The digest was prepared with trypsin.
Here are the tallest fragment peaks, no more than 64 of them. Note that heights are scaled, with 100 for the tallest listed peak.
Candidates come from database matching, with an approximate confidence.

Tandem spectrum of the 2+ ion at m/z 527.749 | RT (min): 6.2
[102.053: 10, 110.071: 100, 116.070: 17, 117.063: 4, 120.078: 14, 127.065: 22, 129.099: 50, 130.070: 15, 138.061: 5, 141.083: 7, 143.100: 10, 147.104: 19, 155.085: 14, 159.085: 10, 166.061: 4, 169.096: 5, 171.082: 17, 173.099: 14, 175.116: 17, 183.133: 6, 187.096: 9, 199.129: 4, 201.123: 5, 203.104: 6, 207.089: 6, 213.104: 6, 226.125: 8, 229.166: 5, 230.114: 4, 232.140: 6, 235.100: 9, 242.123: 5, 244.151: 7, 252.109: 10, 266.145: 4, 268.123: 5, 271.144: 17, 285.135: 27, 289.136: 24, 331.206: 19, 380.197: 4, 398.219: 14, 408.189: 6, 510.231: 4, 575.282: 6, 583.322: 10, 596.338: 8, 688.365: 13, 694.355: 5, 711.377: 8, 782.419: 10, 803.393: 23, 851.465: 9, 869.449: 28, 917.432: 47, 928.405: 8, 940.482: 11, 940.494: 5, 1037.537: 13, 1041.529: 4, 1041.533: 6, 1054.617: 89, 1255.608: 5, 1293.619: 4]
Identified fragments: 175.116 = y1 +R | 232.140 = y2 +G | 331.206 = y3 +V | 575.282 = y5 +ED | 688.365 = y6 +L | 803.393 = y7 +D | 917.432 = y8 +N | 252.109 = b2 +HN | 110.071 = imm H
Leading candidate: HNDLEDVGR, very high
Modified residues: none
Intensity explained: 27%
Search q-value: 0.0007
Stretches of unproven order: E5-D6